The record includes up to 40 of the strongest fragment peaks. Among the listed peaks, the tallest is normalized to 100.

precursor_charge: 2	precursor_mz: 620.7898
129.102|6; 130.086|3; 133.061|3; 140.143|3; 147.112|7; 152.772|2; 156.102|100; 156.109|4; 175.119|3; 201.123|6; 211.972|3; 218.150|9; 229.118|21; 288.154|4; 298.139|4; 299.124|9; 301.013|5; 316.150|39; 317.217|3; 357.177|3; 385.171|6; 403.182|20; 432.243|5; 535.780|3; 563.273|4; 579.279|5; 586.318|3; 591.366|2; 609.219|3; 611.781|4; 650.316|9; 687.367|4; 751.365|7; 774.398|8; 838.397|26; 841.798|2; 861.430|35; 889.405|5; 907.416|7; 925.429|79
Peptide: DK[Lactyl]SSTAM[Oxidation]DVAK
Confidence: 0.90
Modified residues: lactylation on K2 and oxidation on M7
Formula: C49H85N13O22S
Calculated mass: 1239.5653 Da
Precursor error: -0.2 ppm
Intensity explained: 66%
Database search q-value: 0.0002
Observed mass: 1239.565 Da
Stretches of unproven order: none
Ion assignments:
* 129.102 = y1-H2O
* 130.086 = y1-NH3
* 147.112 = y1
* 201.123 = y2-NH3
* 218.150 = y2
* 288.154 = a2
* 298.139 = b2-H2O
* 299.124 = b2-NH3
* 316.150 = b2
* 317.217 = y3
* 385.171 = b3-H2O
* 403.182 = b3
* 432.243 = y4
* 563.273 = y10^2
* 579.279 = y5
* 586.318 = y6-CH4SO
* 611.781 = precursor-H2O^2
* 650.316 = y6
* 687.367 = y7-CH4SO
* 751.365 = y7
* 774.398 = y8-CH4SO
* 838.397 = y8
* 861.430 = y9-CH4SO
* 907.416 = y9-H2O
* 925.429 = y9

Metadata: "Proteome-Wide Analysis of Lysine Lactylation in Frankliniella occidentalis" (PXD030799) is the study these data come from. organism=Frankliniella sp. BIOUG14947-G11. The sample: material: whole insect; extract: anti-lactyllysine immunoaffinity enrichment. Proteins were digested with trypsin. Acquisition details: instrument Q Exactive HF, fragmentation HCD.